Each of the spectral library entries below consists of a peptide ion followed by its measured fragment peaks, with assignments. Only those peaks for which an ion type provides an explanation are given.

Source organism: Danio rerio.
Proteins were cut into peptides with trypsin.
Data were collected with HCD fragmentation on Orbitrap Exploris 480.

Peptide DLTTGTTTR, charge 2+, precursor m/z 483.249
159.076	3	internal TG
175.107	4	internal TT-CO
175.120	4	y(1)
185.092	7	internal TT-H2O
187.144	4	internal LT-CO
201.124	100	a(2)
203.102	6	internal TT
215.140	5	internal LT
229.119	26	b(2)
259.140	3	y(2)-NH3
276.168	3	y(2)
309.664	3	y(6)-H2O^2
312.156	7	b(3)-H2O
330.166	5	b(3)
360.189	4	y(3)-NH3
377.218	4	y(3)
413.205	3	b(4)-H2O
474.244	4	precursor-H2O^2
478.264	8	y(4)
517.271	3	y(5)-H2O
535.284	50	y(5)
618.321	5	y(6)-H2O
619.312	3	y(6)-NH3
636.332	54	y(6)
719.367	6	y(7)-H2O
720.361	2	y(7)-NH3
737.379	75	y(7)
Certainty: 99%

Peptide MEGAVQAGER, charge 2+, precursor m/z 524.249
175.119	17	y(1)
233.096	37	a(2)
261.091	23	b(2)
318.112	17	b(3)
432.221	14	y(4)
543.254	7	y(5)-NH3
560.279	34	y(5)
659.348	33	y(6)
730.390	11	y(7)
787.406	100	y(8)
916.449	29	y(9)
Certainty: 99%

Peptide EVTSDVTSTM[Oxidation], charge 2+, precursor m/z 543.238
166.053	100	y(1)
201.124	80	a(2)
203.104	9	y(2)-CH4SO
211.108	10	b(2)-H2O
229.120	23	b(2)
249.091	18	y(2)-H2O
267.101	59	y(2)
304.116	14	internal TSD
312.155	26	b(3)-H2O
354.132	8	y(3)
403.184	12	internal VTSD
455.179	10	y(4)
514.219	8	b(5)-H2O
532.229	9	b(5)
Certainty: 99%

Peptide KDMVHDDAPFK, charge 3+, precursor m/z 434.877
110.071	100	Imm-H
120.081	23	Imm-F
129.102	61	y(1)-H2O
130.086	44	y(1)-NH3
147.113	36	y(1)
294.181	9	y(2)
391.233	19	y(3)
412.667	24	b(7)-NH3^2
415.197	24	y(7)^2
421.180	16	b(7)^2
429.204	17	precursor-NH3^3
448.185	24	b(8)-NH3^2
456.699	17	b(8)^2
462.272	11	y(4)
577.297	12	y(5)
587.768	15	y(10)^2
692.322	19	y(6)
829.386	16	y(7)
895.354	15	b(8)-NH3
912.390	12	b(8)
Certainty: 99%